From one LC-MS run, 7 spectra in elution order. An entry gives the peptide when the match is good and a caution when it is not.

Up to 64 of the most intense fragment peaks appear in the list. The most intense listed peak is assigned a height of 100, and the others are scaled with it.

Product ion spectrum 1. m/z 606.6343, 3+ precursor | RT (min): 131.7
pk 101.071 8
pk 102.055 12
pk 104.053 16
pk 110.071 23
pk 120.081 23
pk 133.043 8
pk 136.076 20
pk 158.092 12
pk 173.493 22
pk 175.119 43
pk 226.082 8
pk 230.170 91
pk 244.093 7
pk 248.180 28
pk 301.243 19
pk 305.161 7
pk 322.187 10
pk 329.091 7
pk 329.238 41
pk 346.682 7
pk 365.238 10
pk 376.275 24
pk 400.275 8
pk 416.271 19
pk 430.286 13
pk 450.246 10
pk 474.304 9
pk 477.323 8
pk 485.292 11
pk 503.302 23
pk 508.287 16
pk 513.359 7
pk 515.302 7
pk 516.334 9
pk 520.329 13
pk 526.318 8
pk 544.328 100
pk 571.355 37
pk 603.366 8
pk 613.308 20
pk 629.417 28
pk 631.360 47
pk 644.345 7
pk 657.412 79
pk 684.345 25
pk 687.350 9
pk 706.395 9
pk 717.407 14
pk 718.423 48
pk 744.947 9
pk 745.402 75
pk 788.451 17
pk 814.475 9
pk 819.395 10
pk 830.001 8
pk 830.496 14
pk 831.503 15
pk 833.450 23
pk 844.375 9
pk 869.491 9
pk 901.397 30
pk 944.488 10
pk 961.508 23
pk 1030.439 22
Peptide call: (tmt)-VTNLMEGC(cam)AYQFR
Chance of being right: 0.99
PTMs: a TMT 6/10/11-plex tag on the N-terminus and carbamidomethylation on C8; Error: +0.4 ppm; Neutral mass: 1816.881 Da
Fragment matches:
imm(Q): 101.071
imm(E): 102.055
imm(M): 104.053
imm(F): 120.081
imm(C(cam)): 133.043
imm(Y): 136.076
y1-NH3: 158.092
y1: 175.119
tag ion: 230.170
a1: 301.243
y2-NH3: 305.161
y2: 322.187
b1: 329.238
b2: 430.286
y3: 450.246
a3: 516.334
b3-H2O: 526.318
b3: 544.328
y4: 613.308
a4: 629.417
b4: 657.412
y5: 684.345
b5: 788.451
y6: 844.375
y7: 901.397
y8: 1030.439
Probably mixed in: (tmt)-VSSQNIQDFPSVLR [z=3] - b2 416.271, y4 474.304, b3 503.302, y5 571.355, b4 631.360, y6 718.423, b5 745.402, y7 833.450, y8 961.508

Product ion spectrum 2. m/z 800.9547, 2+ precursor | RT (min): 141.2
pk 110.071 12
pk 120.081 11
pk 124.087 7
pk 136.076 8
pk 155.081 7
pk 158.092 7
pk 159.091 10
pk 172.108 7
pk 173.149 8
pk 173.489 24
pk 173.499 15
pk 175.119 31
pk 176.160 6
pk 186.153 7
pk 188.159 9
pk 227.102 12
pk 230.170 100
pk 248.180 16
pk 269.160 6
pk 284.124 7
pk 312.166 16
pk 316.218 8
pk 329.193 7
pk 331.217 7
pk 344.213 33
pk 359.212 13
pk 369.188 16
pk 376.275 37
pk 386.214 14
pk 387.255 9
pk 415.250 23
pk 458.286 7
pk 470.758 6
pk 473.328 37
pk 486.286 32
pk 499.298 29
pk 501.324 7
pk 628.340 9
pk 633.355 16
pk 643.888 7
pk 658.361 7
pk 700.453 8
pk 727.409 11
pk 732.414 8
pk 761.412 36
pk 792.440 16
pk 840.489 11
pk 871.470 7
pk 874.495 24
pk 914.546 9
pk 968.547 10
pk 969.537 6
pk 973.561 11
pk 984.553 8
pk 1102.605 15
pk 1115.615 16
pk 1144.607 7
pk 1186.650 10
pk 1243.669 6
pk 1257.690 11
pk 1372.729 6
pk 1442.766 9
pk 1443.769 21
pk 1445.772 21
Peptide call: (tmt)-NAAFQLVELGPGR
Chance of being right: 0.99
PTMs: a TMT 6/10/11-plex tag on the N-terminus; Error: +0.8 ppm; Neutral mass: 1599.895 Da
Fragment matches:
imm(F): 120.081
internal GP: 155.081
y1-NH3: 158.092
y1: 175.119
tag ion: 230.170
y3-NH3: 312.166
a1: 316.218
y3: 329.193
b1: 344.213
y4-NH3: 369.188
y4: 386.214
a2: 387.255
b2: 415.250
b3: 486.286
y5: 499.298
y6: 628.340
b4: 633.355
y7: 727.409
b5: 761.412
precursor-NH3++: 792.440
y8: 840.489
b6: 874.495
y9: 968.547
b7: 973.561
b8: 1102.605
y10: 1115.615
y11: 1186.650
y12: 1257.690

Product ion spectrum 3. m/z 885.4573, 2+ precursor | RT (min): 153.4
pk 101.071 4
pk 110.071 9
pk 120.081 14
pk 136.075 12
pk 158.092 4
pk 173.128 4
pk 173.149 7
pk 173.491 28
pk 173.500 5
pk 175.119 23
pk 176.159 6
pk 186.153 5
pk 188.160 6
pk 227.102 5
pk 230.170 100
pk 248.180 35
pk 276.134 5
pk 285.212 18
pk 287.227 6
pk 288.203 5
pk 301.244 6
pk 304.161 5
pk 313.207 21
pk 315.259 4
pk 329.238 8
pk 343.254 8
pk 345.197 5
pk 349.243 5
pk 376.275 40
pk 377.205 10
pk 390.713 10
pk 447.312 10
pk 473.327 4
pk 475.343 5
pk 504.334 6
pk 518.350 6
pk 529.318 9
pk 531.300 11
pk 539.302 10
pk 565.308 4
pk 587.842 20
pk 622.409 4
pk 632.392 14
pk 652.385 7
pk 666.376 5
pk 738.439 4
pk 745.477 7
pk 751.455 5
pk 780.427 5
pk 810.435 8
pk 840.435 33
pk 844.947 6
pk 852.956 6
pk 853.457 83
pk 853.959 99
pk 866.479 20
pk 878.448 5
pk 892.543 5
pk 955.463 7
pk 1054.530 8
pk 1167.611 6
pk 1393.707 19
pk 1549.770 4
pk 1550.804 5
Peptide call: (tmt)-M(ox)PELVDFQQYVR
Chance of being right: 0.99
PTMs: a TMT 6/10/11-plex tag on the N-terminus and oxidation on M1; Error: -1.2 ppm; Neutral mass: 1768.900 Da
Fragment matches:
imm(Q): 101.071
imm(F): 120.081
imm(Y): 136.075
y1-NH3: 158.092
y1: 175.119
tag ion: 230.170
b1: 377.205
b3-CH4SO: 539.302
y4: 565.308
b4-CH4SO: 652.385
b5-CH4SO: 751.455
y6: 840.435
precursor-CH4SO++: 853.457
precursor-CH4SO++ isotope: 853.959
b6-CH4SO: 866.479
y7: 955.463
y8: 1054.530
y9: 1167.611
y11: 1393.707

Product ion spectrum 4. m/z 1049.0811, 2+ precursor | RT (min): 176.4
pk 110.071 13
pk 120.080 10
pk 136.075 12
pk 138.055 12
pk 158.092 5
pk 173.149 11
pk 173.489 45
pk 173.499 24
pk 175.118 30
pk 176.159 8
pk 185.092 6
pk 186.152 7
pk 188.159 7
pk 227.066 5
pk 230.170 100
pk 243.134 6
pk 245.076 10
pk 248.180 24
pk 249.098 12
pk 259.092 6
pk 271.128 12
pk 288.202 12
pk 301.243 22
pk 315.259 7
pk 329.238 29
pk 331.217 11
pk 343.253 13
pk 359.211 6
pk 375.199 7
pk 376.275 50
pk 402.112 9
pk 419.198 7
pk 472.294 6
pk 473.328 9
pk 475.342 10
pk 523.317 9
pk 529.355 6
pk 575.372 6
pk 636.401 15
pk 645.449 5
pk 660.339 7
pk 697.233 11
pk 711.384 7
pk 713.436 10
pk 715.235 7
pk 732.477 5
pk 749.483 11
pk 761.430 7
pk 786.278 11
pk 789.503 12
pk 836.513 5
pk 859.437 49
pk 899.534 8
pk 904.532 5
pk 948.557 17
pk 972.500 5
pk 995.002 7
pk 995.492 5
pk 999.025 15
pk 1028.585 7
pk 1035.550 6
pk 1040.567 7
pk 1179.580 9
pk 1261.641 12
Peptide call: (tmt)-VHGLLSPEGTEALFELR
Chance of being right: 0.99
PTMs: a TMT 6/10/11-plex tag on the N-terminus; Error: +0.4 ppm; Neutral mass: 2096.148 Da
Fragment matches:
imm(H): 110.071
imm(F): 120.080
y1-NH3: 158.092
y1: 175.118
tag ion: 230.170
y2: 288.202
a1: 301.243
b1: 329.238
b3: 523.317
b4: 636.401
b5: 749.483
b6: 836.513
y9: 1035.550
precursor-NH3++: 1040.567
y11: 1261.641

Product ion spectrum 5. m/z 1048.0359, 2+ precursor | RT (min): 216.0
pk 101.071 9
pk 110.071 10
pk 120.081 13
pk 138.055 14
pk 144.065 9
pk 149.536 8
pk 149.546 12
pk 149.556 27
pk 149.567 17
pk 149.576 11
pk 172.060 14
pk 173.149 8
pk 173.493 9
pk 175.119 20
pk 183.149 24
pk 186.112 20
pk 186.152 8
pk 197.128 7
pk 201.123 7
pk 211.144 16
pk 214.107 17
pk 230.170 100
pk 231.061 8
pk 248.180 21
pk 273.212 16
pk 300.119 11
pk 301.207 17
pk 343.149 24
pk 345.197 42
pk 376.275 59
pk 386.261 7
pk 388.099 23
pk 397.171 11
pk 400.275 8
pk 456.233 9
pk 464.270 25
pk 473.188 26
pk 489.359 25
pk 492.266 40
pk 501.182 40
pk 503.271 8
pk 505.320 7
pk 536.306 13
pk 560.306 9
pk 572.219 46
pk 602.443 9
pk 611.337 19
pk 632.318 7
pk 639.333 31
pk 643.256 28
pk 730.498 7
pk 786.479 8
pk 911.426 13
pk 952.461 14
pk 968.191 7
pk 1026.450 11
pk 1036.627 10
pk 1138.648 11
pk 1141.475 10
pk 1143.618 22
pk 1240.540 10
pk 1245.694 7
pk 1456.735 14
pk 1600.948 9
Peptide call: (tmt)-DFFPSEPLTVTWSPSR
Chance of being right: 0.90
PTMs: a TMT 6/10/11-plex tag on the N-terminus; Error: -2.5 ppm; Neutral mass: 2094.057 Da
Fragment matches:
imm(F): 120.081
y1: 175.119
tag ion: 230.170
b1: 345.197
a2: 464.270
b2: 492.266
a3: 611.337
y5: 632.318
b3: 639.333
b6: 952.461
y10: 1143.618
y13: 1456.735

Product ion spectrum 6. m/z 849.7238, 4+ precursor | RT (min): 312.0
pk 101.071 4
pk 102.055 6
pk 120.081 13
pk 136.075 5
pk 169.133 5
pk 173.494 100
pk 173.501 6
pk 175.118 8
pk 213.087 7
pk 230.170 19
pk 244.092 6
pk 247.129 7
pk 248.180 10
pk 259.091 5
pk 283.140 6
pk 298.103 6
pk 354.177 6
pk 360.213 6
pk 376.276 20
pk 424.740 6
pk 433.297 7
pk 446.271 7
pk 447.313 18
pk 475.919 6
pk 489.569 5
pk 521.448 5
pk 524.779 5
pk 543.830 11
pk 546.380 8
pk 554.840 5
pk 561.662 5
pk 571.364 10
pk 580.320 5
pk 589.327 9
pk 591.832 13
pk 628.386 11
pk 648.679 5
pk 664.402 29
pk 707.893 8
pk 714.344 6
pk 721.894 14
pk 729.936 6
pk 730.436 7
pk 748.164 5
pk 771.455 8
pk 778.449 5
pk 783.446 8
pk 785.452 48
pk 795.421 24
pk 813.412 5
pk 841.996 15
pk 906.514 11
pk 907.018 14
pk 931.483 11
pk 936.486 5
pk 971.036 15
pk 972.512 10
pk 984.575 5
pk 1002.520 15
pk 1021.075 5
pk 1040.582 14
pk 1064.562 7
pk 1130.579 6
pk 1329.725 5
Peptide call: (tmt)-K(tmt)LEEQLQGGQIEEVILQAENELSLAR
Chance of being right: 0.90
PTMs: a TMT 6/10/11-plex tag on the N-terminus and a TMT 6/10/11-plex tag on K1; Error: -1.5 ppm; Neutral mass: 3394.866 Da
Fragment matches:
imm(Q): 101.071
imm(E): 102.055
y1: 175.118
tag ion: 230.170
y4: 446.271
b5++: 543.830
b7++: 664.402
b10++: 785.452
b11++: 841.996
b12++: 906.514
b12++ isotope: 907.018
y8: 931.483
b13++: 971.036
y9: 1002.520
y10: 1130.579

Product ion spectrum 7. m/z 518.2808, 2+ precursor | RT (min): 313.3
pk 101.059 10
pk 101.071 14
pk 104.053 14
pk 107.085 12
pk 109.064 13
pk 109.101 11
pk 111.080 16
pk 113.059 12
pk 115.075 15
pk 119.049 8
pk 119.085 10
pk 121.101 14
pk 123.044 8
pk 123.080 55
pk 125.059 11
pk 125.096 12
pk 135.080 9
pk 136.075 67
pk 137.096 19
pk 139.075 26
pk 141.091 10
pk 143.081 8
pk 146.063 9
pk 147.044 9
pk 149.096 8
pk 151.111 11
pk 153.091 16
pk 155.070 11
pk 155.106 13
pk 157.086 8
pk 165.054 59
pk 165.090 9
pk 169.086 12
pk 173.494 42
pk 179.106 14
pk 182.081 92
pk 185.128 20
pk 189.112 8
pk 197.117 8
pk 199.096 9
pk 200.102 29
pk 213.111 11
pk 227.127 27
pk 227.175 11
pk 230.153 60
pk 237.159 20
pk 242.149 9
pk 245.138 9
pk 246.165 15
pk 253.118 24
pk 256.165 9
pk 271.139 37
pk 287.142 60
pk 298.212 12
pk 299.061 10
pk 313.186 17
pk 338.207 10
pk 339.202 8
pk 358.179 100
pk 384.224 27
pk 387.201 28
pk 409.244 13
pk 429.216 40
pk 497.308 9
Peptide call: (ac)-MALMGNK(tmt)
Chance of being right: 0.60
Neutral mass: 1034.547 Da
Fragment matches:
imm(M): 104.053
a1: 146.063
b3: 358.179

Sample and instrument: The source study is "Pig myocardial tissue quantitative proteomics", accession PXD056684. Source organism: Sus scrofa domesticus. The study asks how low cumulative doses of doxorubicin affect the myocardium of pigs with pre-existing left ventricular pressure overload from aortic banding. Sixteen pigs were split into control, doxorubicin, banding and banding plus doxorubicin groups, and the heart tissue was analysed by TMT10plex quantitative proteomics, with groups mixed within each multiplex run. Experimental condition: strain: Large White; material: myocardial tissue. Proteolysis: trypsin. Fragmentation was carried out by HCD, with Orbitrap Fusion as the instrument.